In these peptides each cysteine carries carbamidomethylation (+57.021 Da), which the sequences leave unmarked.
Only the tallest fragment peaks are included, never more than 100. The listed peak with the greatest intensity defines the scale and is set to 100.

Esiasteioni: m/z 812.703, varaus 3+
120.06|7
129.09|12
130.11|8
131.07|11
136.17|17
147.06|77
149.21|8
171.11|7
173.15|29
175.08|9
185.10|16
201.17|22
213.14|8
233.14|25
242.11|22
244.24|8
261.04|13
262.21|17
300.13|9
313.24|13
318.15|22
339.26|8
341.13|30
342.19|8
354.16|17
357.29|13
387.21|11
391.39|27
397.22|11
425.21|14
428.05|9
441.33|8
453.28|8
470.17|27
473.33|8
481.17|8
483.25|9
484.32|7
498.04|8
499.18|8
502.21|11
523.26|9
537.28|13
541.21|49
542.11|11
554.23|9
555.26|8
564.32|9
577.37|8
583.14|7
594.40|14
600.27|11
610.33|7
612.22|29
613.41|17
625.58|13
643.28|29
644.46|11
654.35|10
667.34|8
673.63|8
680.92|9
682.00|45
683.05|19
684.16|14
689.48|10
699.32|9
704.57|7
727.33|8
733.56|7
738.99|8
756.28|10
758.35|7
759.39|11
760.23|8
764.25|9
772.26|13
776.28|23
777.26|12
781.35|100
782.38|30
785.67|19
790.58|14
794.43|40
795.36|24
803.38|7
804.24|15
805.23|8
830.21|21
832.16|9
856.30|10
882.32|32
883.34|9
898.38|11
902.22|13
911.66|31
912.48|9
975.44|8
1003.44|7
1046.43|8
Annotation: y1 at 175.08, y2 at 262.21, y4 at 537.28, y6 at 781.35, y7 at 882.32, y11++ at 682.00, b6 at 776.28, b9 at 1003.44, b9++ at 502.21, y2-H2O at 244.24, b5-H2O at 643.28, b6-H2O at 758.35, b11-H2O++ at 577.37, a9 at 975.44, immonium F at 120.06, immonium Y at 136.17, b5-H2O 13C at 644.46, b6 13C at 777.26, y6 13C at 782.38, y7 13C at 883.34
Shortlist:
* ELRDFDLGGAPYGYTPFCDSR (99%)
Mods: only the fixed ones
Molecular formula: C108H154N28O35S
Calculated monoisotopic mass: 2435.0852 Da
Matched intensity: 26%
Protein: UDP-glucose:glycoprotein glucosyltransferase 1 (Uggt2, E9Q4X2)
Precursor neutral mass: 2435.087 Da
Order not shown by the fragments: E1-D6, L7-G9, P11-Y14, P16-F17, C18-D19

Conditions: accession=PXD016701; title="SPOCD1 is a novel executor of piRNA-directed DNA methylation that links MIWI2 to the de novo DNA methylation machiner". The biological source of the sample is Mus musculus. The study asks how the piRNA-guided protein MIWI2 directs de novo DNA methylation of young transposable elements in male foetal germ cells. Anti-HA affinity purifications from foetal testes of mice carrying HA-tagged SPOCD1 were compared with the same purification from wild-type testes to find SPOCD1-associated proteins, with lysates treated with benzonase. Experimental condition: material: foetal testis; time: embryonic day 16.5; genotype: wild type; treatment: benzonase; extract: anti-HA immunoprecipitation. Peptides were produced with trypsin as the protease. These are HCD spectra acquired on Orbitrap Fusion Lumos. The fragment scans are low resolution (about ±0.5 m/z).